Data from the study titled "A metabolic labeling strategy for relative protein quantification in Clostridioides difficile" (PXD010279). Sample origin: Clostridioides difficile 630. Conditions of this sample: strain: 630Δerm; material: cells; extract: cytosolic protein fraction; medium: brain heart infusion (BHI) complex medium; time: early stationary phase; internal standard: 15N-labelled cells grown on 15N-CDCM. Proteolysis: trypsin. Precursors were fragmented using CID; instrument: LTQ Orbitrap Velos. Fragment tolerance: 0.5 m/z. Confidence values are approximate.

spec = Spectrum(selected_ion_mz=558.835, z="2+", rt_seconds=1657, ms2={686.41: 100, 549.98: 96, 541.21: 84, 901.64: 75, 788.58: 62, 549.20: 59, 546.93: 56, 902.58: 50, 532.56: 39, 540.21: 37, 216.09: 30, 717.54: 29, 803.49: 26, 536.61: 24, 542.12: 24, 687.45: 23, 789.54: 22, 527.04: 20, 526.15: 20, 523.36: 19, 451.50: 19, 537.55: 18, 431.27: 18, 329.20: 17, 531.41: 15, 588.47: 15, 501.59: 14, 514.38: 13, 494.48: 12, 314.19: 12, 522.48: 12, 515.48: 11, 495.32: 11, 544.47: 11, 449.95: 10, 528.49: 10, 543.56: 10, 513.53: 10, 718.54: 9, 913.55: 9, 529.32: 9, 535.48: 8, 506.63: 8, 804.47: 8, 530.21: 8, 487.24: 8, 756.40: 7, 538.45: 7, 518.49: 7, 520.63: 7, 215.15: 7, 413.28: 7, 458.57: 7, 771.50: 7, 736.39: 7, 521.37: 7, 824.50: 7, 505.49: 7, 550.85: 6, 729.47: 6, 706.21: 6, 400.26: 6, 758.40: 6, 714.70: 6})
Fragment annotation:
y5: 588.47
y6 +E: 717.54
y7 +A: 788.58
y8 +L: 901.64
y8 2+: 451.50
b2 +SQ: 216.09
b3 +L: 329.20
b4 +A: 400.26
b7 +ETV: 729.47
y7-NH3: 771.50
b8-H2O: 824.50
parent-H2O 2+: 549.98
y6 isotope: 718.54
y7 isotope: 789.54
y8 isotope: 902.58
Proposed peptide: SQLAETVIKK (prob. 99%)
PTMs: none | Elemental formula: C49H89N13O16 | Bond coverage: 5 of 9 | Source protein: Arginine--tRNA ligase (argS, Q189Q7) | Position in protein: 88-97 | Organism: Clostridioides difficile | Precursor neutral mass: 1115.655 Da | Order taken from the database: S1-Q2, T6-V7, I8-K10